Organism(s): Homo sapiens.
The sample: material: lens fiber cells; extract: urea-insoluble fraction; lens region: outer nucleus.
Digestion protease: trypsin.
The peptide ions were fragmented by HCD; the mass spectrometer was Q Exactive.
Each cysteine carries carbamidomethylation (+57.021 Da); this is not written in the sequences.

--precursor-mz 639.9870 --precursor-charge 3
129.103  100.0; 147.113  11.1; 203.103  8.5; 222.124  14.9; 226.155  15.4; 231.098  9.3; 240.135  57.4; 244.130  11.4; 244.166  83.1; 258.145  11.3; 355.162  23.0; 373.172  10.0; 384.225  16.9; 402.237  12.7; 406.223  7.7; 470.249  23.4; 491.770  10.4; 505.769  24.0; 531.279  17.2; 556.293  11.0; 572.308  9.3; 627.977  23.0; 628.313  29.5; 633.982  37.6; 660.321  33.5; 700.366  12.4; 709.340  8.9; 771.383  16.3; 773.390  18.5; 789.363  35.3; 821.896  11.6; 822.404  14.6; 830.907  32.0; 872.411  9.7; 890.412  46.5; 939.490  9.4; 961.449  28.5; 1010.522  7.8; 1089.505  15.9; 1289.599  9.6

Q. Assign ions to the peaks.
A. y1 (147.113) | y2 (244.166) | y4 (402.237) | y5 (531.279) | y6 (660.321) | y7 (789.363) | y8 (890.412) | y9 (961.449) | y11 (1089.505) | y14 2+ (709.340) | y15 2+ (773.390) | y16 2+ (830.907) | b2 (258.145) | b3 (373.172) | y1-H2O (129.103) | y2-H2O (226.155) | y4-H2O (384.225) | y16-H2O 2+ (821.896) | b2-H2O (240.135) | b3-H2O (355.162) | b7-H2O 2+ (406.223) | b9-H2O (939.490) | b9-H2O 2+ (470.249) | b10-H2O (1010.522) | b10-H2O 2+ (505.769) | b11-H2O 2+ (556.293) | parent-H2O 3+ (633.982) | internal TE-CO (203.103) | internal TE (231.098) | internal KD (244.130) | y16-H2O 2+ iso1 (822.404)

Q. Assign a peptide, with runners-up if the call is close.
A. EKDKKAEGAATEEEGTPK (0.99)

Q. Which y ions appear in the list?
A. y1, y2, y4, y5, y6, y7, y8, y9, y11, y14, y15 and y16.

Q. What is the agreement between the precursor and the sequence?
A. Theory gives m/z 639.9848; the error is then +3.4 ppm.

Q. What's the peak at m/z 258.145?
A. The ion observed at m/z 258.145 is b2. It represents the first 2 residues (EK), charge 1+.

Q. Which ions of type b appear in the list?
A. b2 and b3.